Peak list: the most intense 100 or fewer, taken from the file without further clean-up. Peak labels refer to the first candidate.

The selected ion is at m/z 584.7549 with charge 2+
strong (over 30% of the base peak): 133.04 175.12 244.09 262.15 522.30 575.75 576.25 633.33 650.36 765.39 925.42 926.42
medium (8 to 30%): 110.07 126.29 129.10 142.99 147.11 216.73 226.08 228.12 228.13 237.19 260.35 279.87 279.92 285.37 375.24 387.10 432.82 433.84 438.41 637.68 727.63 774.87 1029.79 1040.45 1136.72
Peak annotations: {"175.12": "y1", "262.15": "y2", "375.24": "y3", "522.30": "y4", "650.36": "y5", "765.39": "y6", "925.42": "y7", "1040.45": "y8", "244.09": "b2", "633.33": "y5-NH3", "226.08": "b2-H2O", "387.10": "b3-NH3", "575.75": "precursor-H2O++", "133.04": "imm. C(cam)", "576.25": "precursor-H2O++ 13C", "926.42": "y7 13C"}
Call: QDC[+57.0215]DQFISR
Match confidence: 0.99
Other contenders: none
Modifications: carbamidomethylation on C3; Chemical formula: C47H73N15O18S; Share of listed intensity explained: 67%; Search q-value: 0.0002; Organism: Flavobacterium johnsoniae

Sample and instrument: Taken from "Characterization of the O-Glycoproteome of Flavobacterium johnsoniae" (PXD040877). The sample material stems from Flavobacterium johnsoniae UW101. Sample conditions: strain: UW101; extract: SDS-PAGE gel bands, trypsin digest. The sample was digested using trypsin. Instrument of acquisition: Orbitrap Fusion Lumos.